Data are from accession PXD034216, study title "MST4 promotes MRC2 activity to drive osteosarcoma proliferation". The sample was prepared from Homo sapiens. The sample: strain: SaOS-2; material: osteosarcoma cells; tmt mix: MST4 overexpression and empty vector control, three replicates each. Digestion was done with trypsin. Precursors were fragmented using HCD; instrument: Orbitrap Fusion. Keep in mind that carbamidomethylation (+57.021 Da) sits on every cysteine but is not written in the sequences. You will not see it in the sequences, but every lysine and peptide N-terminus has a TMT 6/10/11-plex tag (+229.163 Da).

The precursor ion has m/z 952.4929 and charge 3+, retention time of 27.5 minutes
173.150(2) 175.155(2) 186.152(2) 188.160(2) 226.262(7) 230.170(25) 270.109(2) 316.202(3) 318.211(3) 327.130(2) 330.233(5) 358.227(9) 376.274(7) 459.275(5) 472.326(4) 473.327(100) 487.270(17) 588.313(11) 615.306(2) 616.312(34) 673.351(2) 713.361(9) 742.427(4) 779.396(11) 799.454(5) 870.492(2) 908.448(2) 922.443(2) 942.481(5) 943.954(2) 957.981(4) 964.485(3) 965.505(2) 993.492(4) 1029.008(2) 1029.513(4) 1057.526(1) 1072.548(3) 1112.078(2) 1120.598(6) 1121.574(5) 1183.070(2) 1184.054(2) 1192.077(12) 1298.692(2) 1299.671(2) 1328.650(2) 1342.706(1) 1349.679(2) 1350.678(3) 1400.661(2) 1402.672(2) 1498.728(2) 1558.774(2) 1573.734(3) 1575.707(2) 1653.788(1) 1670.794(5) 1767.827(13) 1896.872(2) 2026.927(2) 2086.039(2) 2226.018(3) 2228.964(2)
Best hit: QEEPPPGPQRPDQSAAAAGPGDPK (0.99)
PTMs: only the fixed ones
Molecular formula: C117[13C]8H197N33[15N]2O41
Explained intensity: 75%
Bonds covered: 14 of 23
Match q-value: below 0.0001
Precursor neutral mass: 2854.457 Da
What each peak is: y(1) (376.274); y(2) (473.327); y(5) (742.427); y(6) (799.454); y(7) (870.492); y(12) (1298.692); y(21)++ (1120.598); b(1) (358.227); b(2) (487.270); b(3) (616.312); b(4) (713.361); b(7) (964.485); b(10)++ (673.351); b(12)++ (779.396); b(15)++ (922.443); b(16)++ (957.981); b(17)++ (993.492); b(18)++ (1029.008); b(19)++ (1057.526); b(22)++ (1192.077); y(21)-NH3++ (1112.078); b(22)-H2O++ (1183.070); a(1) (330.233); a(2) (459.275); a(3) (588.313); int PGD (270.109); int GPGD (327.130); intact tag (230.170); b(18)++ M+1 (1029.513)